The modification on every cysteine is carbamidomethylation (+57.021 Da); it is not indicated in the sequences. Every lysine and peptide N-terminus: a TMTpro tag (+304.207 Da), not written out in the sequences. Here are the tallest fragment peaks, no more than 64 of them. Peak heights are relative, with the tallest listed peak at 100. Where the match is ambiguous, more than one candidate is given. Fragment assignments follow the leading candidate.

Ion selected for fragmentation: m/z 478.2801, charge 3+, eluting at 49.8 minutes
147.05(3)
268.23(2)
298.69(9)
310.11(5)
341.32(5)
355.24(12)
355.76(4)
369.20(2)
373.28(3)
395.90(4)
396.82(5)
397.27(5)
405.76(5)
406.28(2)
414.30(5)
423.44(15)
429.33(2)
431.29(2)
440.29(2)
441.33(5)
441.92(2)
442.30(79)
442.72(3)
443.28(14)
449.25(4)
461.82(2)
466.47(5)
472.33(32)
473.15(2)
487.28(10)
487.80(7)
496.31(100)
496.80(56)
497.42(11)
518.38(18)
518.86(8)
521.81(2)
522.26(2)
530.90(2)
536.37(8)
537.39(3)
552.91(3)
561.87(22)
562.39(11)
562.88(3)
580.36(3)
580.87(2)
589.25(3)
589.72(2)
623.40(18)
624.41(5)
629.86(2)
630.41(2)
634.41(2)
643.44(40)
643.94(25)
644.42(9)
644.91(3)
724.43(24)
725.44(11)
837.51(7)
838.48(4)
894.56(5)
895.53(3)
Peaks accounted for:
| m/z | ion |
|---|---|
| 373.28 | y3 +VVR |
| 536.37 | y4 +Y |
| 623.40 | y5 +S |
| 724.43 | y6 +T |
| 837.51 | y7 +L |
| 894.56 | y8 +G |
| 496.31 | y9^2 +P |
| 442.30 | b1 +H |
| 298.69 | b3^2 +PG |
| 405.76 | b5^2 +LT |
| 449.25 | b6^2 +S |
| 530.90 | b7^2 +Y |
| 580.36 | b8^2 +V |
| 629.86 | b9^2 +V |
| 518.38 | y4-H2O |
| 487.28 | y9-H2O^2 |
| 414.30 | a1 |
| 355.24 | y3-H2O or b4^2 |
| 472.33 | p-H2O^3 |
| 537.39 | y4+i |
| 624.41 | y5+i |
| 725.44 | y6+i |
| 838.48 | y7+i |
| 895.53 | y8+i |
Leading candidate: HPGLTSYVVR - confident
Mods: only the fixed ones
Precursor mass error: +1.8 ppm
Bonds covered: 9 of 9
Precursor neutral mass: 1431.818 Da
Cleavage: one end was not made by the enzyme
Residues whose order the peaks leave open: none

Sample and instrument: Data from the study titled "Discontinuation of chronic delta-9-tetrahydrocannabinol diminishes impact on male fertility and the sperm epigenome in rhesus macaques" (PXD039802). Source organism: Macaca mulatta. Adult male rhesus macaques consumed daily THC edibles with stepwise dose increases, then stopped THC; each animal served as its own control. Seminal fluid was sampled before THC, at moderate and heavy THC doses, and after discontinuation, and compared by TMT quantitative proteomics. Conditions of this sample: run type: fraction series; material: seminal fluid; mixed conditions: pre-THC, moderate THC, heavy THC and post-discontinuation samples plus pooled reference. Protein digestion was performed with trypsin. Instrument = Orbitrap Fusion. MS2 resolution: low (0.5 m/z tolerance).